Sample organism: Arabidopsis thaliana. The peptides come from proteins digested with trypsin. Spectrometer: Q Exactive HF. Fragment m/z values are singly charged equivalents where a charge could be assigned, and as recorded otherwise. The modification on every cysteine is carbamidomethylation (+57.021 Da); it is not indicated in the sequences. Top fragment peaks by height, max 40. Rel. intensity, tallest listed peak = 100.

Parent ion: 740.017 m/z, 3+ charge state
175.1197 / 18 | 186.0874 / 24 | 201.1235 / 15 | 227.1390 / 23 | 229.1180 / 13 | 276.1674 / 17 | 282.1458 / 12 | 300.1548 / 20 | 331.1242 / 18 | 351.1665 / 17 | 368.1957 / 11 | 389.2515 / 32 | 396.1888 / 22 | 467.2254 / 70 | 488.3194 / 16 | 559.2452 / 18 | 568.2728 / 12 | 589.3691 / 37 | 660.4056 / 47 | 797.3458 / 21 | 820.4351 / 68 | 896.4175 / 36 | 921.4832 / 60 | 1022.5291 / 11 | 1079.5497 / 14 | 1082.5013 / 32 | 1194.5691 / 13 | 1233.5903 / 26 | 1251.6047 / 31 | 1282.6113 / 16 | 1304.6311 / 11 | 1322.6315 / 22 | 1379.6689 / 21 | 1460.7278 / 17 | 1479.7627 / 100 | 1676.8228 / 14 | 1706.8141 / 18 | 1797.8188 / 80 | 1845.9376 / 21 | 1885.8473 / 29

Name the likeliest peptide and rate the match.
(pyro)-QVANATNDVAGDGTTCATVLTR (confidence 0.99)

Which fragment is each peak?
| m/z | ion |
|---|---|
| 175.1197 | y1 |
| 276.1674 | y2 |
| 389.2515 | y3 |
| 488.3194 | y4 |
| 589.3691 | y5 |
| 660.4056 | y6 |
| 820.4351 | y7 |
| 921.4832 | y8 |
| 1022.5291 | y9 |
| 1079.5497 | y10 |
| 1194.5691 | y11 |
| 1251.6047 | y12 |
| 1322.6315 | y13 |
| 282.1458 | b3 |
| 396.1888 | b4 |
| 467.2254 | b5 |
| 568.2728 | b6 |
| 797.3458 | b8 |
| 896.4175 | b9 |
| 1233.5903 | y12-H2O |
| 1304.6311 | y13-H2O |
| 368.1957 | a4 |
| 186.0874 | internal AN |
| 201.1235 | internal TV |
| 331.1242 | internal TND |